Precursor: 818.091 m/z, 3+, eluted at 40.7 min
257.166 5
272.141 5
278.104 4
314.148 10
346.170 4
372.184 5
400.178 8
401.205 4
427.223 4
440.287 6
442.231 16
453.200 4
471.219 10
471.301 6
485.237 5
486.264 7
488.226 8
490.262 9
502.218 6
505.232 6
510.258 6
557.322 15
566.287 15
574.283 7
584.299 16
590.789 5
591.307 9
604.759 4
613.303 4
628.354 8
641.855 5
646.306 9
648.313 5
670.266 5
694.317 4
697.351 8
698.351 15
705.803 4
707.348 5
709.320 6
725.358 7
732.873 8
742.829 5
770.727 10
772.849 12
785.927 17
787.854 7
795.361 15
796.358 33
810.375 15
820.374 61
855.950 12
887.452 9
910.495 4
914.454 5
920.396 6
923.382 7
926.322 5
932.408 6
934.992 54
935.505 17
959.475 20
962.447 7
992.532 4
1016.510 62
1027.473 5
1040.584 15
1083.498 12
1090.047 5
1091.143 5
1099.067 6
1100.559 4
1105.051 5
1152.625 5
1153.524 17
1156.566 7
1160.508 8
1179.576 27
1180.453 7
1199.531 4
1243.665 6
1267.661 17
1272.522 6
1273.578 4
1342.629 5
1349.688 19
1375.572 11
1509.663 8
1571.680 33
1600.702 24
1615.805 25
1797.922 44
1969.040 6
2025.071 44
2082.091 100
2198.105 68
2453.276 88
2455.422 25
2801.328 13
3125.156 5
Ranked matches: {"AALDGGVASAASPESKPSPGTKGQLR": "90%"}
PTMs: none | Chemical formula: C103H174N32O37 | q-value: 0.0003 | Source protein: Beta/gamma crystallin domain-containing protein 1 (CRYBG1, Q9Y4K1) | Location: 472-497 | Neutral mass: 2451.251 Da
Identified fragments:
m/z 1040.584: y10
m/z 628.354: y12 2+
m/z 855.950: y17 2+
m/z 1797.922: y18
m/z 934.992: y19 2+
m/z 2025.071: y21
m/z 2082.091: y22
m/z 1099.067: y23 2+
m/z 485.237: b6
m/z 584.299: b7
m/z 1090.047: y23-H2O 2+
m/z 566.287: b7-H2O
m/z 1179.576: b14-H2O
m/z 698.351: b16-NH3 2+
m/z 442.231: int(PESK)

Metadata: The sample originates from Homo sapiens. The sample: material: esophageal biopsy. Digestion enzyme: trypsin. The peptides were measured on timsTOF Pro 2.